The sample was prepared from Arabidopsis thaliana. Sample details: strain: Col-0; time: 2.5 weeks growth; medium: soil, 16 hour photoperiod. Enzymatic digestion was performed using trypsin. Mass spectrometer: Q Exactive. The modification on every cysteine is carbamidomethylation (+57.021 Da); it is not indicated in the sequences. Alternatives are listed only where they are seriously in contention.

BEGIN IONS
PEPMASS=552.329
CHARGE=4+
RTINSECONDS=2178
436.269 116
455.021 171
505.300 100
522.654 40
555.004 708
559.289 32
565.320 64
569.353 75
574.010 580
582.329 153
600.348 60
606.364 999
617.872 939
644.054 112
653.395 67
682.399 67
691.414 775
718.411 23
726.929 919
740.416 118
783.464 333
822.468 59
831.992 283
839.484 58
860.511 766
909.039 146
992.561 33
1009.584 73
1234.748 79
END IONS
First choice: LYIPGPLAFPKGLVSAPGRPR
Reliability: 0.99
Chemical formula: C105H168N28O24
Theoretical neutral mass: 2205.2786 Da
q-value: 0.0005
Order not fixed by the main ion series: L1-Y2, G12-L13, A16-R21
Ion assignments: 455.021 -> y18^4+ | 505.300 -> y10^2+ | 522.654 -> y15^3+ | 555.004 -> y16^3+ | 565.320 -> y5-NH3 | 569.353 -> y11^2+ | 574.010 -> y17^3+ | 606.364 -> y18^3+ | 617.872 -> y12^2+ | 644.054 -> y19^3+ | 653.395 -> y6 | 682.399 -> y13-H2O^2+ | 691.414 -> y13^2+ | 718.411 -> y14-NH3^2+ | 726.929 -> y14^2+ | 740.416 -> y7 | 783.464 -> y15^2+ | 822.468 -> y8-NH3 | 831.992 -> y16^2+ | 839.484 -> y8 | 860.511 -> y17^2+ | 909.039 -> y18^2+ | 992.561 -> y10-NH3 | 1009.584 -> y10 | 1234.748 -> y12